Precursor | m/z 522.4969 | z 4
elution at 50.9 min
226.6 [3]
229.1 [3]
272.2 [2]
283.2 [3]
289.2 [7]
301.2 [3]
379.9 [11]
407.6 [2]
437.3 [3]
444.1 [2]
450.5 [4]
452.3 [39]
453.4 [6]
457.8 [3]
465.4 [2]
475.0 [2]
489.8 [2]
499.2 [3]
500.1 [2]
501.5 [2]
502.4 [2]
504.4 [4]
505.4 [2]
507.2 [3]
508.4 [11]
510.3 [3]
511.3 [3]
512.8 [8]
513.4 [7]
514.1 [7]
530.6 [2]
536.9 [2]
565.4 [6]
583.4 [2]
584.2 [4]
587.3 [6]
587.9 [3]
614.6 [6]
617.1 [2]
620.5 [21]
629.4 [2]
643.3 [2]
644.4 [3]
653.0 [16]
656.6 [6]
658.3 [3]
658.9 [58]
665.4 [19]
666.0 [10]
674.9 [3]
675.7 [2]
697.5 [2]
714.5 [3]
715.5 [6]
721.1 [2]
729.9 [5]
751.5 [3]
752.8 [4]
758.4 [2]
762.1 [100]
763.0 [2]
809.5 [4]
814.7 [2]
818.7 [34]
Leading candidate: LDRPFEYDHYGEIYNR
Confidence: 99%
Alternative assignments: -
Modified residues: none; Bonds covered: 7 of 15; Protein match: G8 domain-containing protein (A0A8W8NM56); Organism: Magallana gigas
Interpreted peaks:
229.1: b2
289.2: y2
379.9: b6^2
452.3: y3
453.4: y3 isotope
508.4: b12^3
565.4: y4
620.5: y14^3
658.9: y15^3
665.4: y10^2
751.5: y6
758.4: b6
762.1: b12^2
818.7: b13^2

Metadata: Organism(s): Magallana gigas. Conditions of this sample: material: gill mitochondria. Peptides were generated by digestion with trypsin. Fragmentation mode: CID. Fragment masses are of low resolution, good to about 0.5 m/z.